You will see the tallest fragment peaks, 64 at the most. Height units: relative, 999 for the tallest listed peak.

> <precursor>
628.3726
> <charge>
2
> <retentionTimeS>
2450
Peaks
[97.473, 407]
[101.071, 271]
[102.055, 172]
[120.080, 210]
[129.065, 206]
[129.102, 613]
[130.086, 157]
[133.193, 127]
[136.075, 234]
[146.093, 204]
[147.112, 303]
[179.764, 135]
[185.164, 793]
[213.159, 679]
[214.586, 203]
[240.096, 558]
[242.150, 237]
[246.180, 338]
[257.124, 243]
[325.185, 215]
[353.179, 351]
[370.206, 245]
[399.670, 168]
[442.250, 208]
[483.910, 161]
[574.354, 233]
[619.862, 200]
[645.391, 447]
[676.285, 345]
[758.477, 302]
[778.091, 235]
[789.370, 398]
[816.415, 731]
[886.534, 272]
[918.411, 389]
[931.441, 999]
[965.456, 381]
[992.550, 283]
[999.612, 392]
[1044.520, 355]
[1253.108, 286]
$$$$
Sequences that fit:
- QQIQLATQVVK 99%
Molecular formula: C55H98N16O17 | Cleavages seen: 7 of 10 | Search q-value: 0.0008 | Order not fixed by the main ion series: T7-V9
Annotated peaks: {"101.071": "a1", "129.102": "y1-H2O", "130.086": "y1-NH3", "147.112": "y1", "240.096": "b2-NH3", "246.180": "y2", "257.124": "b2", "353.179": "b3-NH3", "370.206": "b3", "574.354": "y5", "619.862": "precursor-NH3++", "645.391": "y6", "758.477": "y7", "886.534": "y8", "992.550": "b9-H2O", "999.612": "y9"}

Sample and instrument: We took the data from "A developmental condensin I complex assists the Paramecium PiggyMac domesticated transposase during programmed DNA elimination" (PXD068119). Sample species: Paramecium tetraurelia. Digestion of the proteins employed trypsin. Run on timsTOF Pro 2.